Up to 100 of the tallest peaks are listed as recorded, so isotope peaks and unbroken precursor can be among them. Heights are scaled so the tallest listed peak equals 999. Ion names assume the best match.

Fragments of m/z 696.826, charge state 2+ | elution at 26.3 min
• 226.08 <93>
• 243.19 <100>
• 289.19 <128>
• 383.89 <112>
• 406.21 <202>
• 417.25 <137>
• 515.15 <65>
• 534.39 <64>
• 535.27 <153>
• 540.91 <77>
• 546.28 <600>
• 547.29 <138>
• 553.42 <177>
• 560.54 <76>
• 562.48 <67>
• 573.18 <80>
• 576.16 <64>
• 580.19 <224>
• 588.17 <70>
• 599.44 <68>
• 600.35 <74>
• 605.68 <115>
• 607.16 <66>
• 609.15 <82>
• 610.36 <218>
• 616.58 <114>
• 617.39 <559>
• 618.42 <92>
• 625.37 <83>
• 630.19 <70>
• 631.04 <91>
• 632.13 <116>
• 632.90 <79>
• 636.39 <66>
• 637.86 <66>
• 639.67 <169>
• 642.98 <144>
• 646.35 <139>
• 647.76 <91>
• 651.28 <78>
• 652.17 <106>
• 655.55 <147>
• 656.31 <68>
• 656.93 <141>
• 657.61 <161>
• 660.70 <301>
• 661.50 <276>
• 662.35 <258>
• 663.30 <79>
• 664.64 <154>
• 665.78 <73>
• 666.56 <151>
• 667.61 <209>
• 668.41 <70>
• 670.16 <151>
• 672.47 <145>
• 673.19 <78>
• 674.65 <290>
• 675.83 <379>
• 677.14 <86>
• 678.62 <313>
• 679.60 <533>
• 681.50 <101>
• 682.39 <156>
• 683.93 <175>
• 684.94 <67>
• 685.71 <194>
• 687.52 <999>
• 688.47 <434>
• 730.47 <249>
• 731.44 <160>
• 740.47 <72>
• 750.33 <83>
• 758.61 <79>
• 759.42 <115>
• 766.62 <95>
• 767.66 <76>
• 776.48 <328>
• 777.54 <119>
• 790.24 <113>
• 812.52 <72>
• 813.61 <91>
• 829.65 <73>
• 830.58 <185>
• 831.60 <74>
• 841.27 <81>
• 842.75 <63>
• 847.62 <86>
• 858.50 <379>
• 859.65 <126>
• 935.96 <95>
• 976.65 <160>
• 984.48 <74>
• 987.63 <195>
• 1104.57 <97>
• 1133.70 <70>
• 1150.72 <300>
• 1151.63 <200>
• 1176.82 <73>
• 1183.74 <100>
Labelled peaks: y2 +NR 289.19, y3 +Q 417.25, y4 +E 546.28, y5 +A 617.39, y6 +L 730.47, y7 +Q 858.50, y8 +E 987.63, y9 +Y 1150.72, b2 +NQ 243.19, b3 +Y 406.21, b4 +E 535.27, b6 +QL 776.48, b8 +AE 976.65, b9 +Q 1104.57, y5-H2O 599.44, y5-NH3 600.35, b2-NH3 226.08, b5-NH3 646.35, b6-NH3 759.42, parent-H2O^2 687.52, y4 isotope 547.29, y5 isotope 618.42, b6 isotope 777.54, y7 isotope 859.65, y9 isotope 1151.63
Shortlist: {"NQYEQLAEQNR": 0.99}
Formula: C57H89N19O22 | Bond coverage: 8 of 10 | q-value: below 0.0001 | Neutral mass: 1391.637 Da | Order not shown by the fragments: N1-Q2, N10-R11

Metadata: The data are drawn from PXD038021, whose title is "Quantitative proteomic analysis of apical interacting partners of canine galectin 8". Source species: Canis lupus familiaris. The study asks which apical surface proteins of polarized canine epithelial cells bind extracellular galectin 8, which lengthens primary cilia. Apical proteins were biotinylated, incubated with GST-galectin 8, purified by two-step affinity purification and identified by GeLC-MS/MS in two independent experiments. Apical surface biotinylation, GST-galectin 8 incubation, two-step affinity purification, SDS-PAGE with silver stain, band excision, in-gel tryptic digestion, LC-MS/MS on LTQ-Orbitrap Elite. Digestion of the proteins employed trypsin. Instrument: LTQ Orbitrap Elite; fragmentation: CID. Low-resolution MS/MS; allow 0.5 m/z on fragment masses.